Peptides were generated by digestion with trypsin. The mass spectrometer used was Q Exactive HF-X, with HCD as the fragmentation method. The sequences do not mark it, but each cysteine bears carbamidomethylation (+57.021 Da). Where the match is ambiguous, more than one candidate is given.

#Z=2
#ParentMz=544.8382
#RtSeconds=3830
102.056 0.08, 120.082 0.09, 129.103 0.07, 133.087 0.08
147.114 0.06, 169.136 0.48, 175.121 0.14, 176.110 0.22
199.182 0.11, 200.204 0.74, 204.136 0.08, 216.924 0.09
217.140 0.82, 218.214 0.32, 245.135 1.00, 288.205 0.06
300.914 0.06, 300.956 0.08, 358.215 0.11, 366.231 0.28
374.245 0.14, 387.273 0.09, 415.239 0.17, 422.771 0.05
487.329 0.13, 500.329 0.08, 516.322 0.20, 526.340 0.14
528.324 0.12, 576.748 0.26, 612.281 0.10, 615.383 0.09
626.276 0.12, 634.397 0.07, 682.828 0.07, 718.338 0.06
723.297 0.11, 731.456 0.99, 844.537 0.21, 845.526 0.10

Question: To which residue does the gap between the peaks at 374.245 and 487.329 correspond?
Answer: It works out to 113.084, which fits leucine or isoleucine (L/I) (residue mass 113.084).

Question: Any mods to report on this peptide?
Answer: No modifications to list.

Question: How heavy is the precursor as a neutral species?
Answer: Applying (m/z − 1.00728) × 2 yields 1087.662 Da.

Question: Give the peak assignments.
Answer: y1 at 147.114, y2 at 204.136, y4 at 374.245, y5 at 487.329, y6 at 634.397, y7 at 731.456, y7^2 at 366.231, y8 at 844.537, y8^2 at 422.771, b2 at 245.135, b3 at 358.215, y1-H2O at 129.103, a2 at 217.140, internal PFLG at 415.239, internal PFLGI at 528.324, F immonium at 120.082

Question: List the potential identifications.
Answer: LMIPFLGIGK
Probability correct: 99%